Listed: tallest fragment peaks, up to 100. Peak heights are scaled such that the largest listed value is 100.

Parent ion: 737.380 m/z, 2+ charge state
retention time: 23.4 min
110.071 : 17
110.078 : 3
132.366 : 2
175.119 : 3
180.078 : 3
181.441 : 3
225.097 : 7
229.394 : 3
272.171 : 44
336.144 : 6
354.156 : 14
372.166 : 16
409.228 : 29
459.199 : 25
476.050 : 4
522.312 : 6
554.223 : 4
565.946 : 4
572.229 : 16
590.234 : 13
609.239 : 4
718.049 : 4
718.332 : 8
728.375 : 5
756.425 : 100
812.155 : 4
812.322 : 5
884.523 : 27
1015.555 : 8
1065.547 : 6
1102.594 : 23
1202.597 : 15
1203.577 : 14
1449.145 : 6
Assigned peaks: 110.071 (immonium H), 175.119 (y1+), 225.097 (internal SH), 272.171 (y2+), 354.156 (b3-H2O+), 372.166 (b3+), 409.228 (y3+), 459.199 (b4+), 522.312 (y4+), 572.229 (b5-H2O+), 590.234 (b5+), 718.332 (b6+), 728.375 (parent-H2O++), 756.425 (y6+), 884.523 (y7+), 1015.555 (y8+), 1102.594 (y9+), 1202.597 (b10+)
First choice: FSHSMKPHLHPR
Match confidence: secure, 99%
Modified residues: none
Intensity explained: 84%
Backbone bonds with an ion: 8 of 11
Protein match: Lysozyme g-like protein 2 (LYG2, Q86SG7)
Taxon: Homo sapiens
Precursor neutral mass: 1472.745 Da

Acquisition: Sample origin: Homo sapiens. Fragment ions were generated by HCD.